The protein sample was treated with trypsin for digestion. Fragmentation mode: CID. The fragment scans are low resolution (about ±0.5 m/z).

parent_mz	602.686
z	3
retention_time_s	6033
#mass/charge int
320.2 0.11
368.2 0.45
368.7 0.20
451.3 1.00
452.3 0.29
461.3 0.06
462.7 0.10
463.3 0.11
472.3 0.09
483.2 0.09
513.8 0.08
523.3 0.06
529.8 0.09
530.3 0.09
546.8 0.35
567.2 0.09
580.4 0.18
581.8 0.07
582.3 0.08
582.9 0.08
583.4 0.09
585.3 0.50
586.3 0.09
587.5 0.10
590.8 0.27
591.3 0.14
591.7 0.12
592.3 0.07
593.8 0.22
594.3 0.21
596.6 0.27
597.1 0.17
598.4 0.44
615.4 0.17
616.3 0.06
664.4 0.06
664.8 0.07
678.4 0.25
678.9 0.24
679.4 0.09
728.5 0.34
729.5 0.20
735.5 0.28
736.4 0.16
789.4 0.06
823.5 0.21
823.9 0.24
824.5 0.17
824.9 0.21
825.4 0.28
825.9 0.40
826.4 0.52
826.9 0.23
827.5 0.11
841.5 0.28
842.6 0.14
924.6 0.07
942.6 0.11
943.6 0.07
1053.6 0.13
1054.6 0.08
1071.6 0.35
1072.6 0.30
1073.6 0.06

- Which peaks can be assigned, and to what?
  368.2 y3^2, 451.3 y1, 472.3 b5^2, 483.2 y5^2, 580.4 y2-H2O, 598.4 y2, 615.4 b2, 616.3 b2 isotope, 678.9 b8^2, 728.5 b3, 729.5 b3 isotope, 735.5 y3, 736.4 y3 isotope, 841.5 b4, 842.6 b4 isotope, 924.6 b5-H2O, 942.6 b5, 943.6 b5 isotope, 1053.6 b6-H2O, 1054.6 b6-H2O isotope, 1071.6 b6, 1072.6 b6 isotope

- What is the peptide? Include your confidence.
  (tmtpro)-FYLLTEHFK(tmtpro)
Estimated confidence: very strong, 99%
Other possibilities: -

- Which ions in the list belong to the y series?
  y1, y2, y3 and y5.

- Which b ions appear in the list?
  b2, b3, b4, b5, b6 and b8.